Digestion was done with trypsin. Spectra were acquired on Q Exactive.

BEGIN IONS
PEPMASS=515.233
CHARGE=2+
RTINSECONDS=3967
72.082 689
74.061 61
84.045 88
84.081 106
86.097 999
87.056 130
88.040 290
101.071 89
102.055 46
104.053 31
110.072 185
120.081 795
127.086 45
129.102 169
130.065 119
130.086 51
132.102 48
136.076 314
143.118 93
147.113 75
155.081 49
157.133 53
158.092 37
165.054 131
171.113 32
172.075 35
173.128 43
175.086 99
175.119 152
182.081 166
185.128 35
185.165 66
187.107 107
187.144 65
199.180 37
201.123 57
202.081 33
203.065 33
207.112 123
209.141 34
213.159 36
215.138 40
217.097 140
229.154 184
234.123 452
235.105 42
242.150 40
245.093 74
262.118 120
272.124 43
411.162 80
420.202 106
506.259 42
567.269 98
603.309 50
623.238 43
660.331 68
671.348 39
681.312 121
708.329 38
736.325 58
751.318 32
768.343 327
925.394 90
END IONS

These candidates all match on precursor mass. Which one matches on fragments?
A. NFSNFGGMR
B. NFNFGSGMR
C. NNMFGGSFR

A - NFSNFGGMR.

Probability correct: 0.99
What each peak is: {"a1": 87.056, "imm(M)": 104.053, "imm(F)": 120.081, "y1-NH3": 158.092, "y1": 175.119, "a2": 234.123, "b2-NH3": 245.093, "b2": 262.118, "y4": 420.202, "y5": 567.269, "y6": 681.312, "y7-NH3": 751.318, "y7": 768.343}